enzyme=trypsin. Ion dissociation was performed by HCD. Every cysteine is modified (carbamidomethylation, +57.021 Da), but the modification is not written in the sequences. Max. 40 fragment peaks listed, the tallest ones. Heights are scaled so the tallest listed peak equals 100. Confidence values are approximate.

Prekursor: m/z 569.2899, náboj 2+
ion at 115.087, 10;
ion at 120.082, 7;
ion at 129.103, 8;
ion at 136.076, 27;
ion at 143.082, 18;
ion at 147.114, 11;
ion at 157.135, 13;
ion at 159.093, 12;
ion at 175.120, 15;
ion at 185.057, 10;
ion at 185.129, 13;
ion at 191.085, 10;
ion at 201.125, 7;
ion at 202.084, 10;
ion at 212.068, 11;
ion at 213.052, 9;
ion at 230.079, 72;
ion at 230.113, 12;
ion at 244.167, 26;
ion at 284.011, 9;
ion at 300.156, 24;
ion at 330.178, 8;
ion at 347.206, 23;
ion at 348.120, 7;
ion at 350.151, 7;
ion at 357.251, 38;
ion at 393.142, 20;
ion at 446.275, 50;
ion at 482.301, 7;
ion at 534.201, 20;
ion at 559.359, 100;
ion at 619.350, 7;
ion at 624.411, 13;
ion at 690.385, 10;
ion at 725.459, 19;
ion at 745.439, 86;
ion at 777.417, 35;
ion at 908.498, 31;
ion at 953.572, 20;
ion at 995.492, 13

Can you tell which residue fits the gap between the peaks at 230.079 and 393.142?
Gap 163.063: tyrosine (Y), residue mass 163.063.

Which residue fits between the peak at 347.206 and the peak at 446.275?
The gap comes to 99.069. The residue that fits is valine (V), residue mass 99.068.

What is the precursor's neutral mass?
It is 1136.565 Da, since (m/z − 1.00728) × 2 gives that value.

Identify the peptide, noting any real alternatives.
DNYWLVTAR
Confidence: 99%
Also possible: none

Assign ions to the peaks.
{"y1": 175.12, "y3": 347.21, "y4": 446.28, "y5": 559.36, "y6": 745.44, "y7": 908.50, "b2": 230.08, "b3": 393.14, "y3-NH3": 330.18, "b2-H2O": 212.07, "b2-NH3": 213.05, "a2": 202.08, "int. VT": 201.13, "int. YW": 350.15, "Y immonium": 136.08, "W immonium": 159.09}

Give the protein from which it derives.
Mediator of RNA polymerase II transcription subunit 12-like protein (MED12L, Q86YW9), residues 100 to 108.